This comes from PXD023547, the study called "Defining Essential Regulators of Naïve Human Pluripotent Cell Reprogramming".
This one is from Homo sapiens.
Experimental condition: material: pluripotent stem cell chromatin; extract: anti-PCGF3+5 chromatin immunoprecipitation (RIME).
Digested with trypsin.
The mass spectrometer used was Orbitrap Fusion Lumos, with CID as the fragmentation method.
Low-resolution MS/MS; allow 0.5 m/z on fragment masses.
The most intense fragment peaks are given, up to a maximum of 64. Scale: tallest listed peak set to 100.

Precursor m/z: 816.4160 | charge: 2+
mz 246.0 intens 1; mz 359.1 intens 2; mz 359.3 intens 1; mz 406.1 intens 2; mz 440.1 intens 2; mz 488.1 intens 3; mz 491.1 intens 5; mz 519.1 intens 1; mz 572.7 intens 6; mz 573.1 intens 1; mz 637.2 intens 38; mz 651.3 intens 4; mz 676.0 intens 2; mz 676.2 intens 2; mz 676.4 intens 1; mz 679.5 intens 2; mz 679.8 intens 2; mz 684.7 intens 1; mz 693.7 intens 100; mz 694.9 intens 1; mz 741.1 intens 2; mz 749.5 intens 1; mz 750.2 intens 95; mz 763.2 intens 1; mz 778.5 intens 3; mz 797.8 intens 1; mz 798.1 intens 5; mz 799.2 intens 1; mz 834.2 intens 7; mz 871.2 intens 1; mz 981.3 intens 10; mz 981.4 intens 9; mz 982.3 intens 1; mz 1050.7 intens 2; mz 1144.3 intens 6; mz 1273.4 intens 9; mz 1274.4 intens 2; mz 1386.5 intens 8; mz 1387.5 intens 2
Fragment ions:
- 981.3: b6
- 1273.4: b8
- 1386.5: b9
- 834.2: b5
- 1144.3: b7
- 798.1: y6
- 651.3: y5
- 488.1: y4
- 1387.5: b9 isotope
- 359.1: y3
- 1274.4: b8 isotope
- 676.2: b3
- 763.2: b4
- 246.0: y2
- 799.2: y6 isotope
Match: [TMTpro]-DQQSAFYEILN
How sure: strong, 90%
Modified residues: a TMTpro tag on the N-terminus
Monoisotopic mass: 1630.8163 Da
Error: +0.7 ppm
Source protein: Immunoglobulin G-binding protein A (spa, P38507)
Protein positions: 103-113
Organism: Staphylococcus aureus
Neutral mass: 1630.817 Da
Specificity: one end was not made by the enzyme
Stretches of unproven order: D1-Q3, L10-N11